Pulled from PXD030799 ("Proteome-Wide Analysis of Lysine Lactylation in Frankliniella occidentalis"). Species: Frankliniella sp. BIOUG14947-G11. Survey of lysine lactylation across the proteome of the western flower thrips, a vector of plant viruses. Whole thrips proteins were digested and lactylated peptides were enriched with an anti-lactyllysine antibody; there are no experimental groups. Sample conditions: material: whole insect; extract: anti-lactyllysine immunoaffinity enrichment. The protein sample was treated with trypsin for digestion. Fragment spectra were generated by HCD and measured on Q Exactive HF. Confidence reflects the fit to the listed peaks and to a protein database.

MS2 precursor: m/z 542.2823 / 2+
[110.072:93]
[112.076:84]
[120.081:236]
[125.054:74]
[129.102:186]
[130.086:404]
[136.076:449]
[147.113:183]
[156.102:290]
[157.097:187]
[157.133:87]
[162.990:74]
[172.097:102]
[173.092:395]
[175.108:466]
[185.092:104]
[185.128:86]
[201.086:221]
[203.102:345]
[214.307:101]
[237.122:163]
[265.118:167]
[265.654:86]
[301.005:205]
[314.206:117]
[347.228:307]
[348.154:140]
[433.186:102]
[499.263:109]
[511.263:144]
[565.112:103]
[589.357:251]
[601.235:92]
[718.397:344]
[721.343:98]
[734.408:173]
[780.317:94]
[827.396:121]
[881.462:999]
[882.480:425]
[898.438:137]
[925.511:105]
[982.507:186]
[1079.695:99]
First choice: TTYEEIK[+72.0211]K
Posterior probability: 90%
Mods: lactylation on K7
Formula: C48H78N10O18
Precursor error: +0.5 ppm
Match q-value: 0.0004
Observed mass: 1082.550 Da
Residues whose order the peaks leave open: E5-I6
Fragment annotation:
[110.072:93] = none
[112.076:84] = none
[120.081:236] = none
[125.054:74] = none
[129.102:186] = y1-H2O
[130.086:404] = y1-NH3
[136.076:449] = imm(Y)
[147.113:183] = y1
[156.102:290] = none
[157.097:187] = none
[157.133:87] = none
[162.990:74] = none
[172.097:102] = none
[173.092:395] = none
[175.108:466] = a2
[185.092:104] = b2-H2O
[185.128:86] = none
[201.086:221] = none
[203.102:345] = b2
[214.307:101] = none
[237.122:163] = int(TY-CO)
[265.118:167] = int(TY)
[265.654:86] = none
[301.005:205] = none
[314.206:117] = int(IK[+72.0211])
[347.228:307] = y2
[348.154:140] = b3-H2O
[433.186:102] = none
[499.263:109] = none
[511.263:144] = none
[565.112:103] = none
[589.357:251] = y4
[601.235:92] = none
[718.397:344] = y5
[721.343:98] = none
[734.408:173] = none
[780.317:94] = none
[827.396:121] = none
[881.462:999] = y6
[882.480:425] = none
[898.438:137] = none
[925.511:105] = none
[982.507:186] = y7
[1079.695:99] = none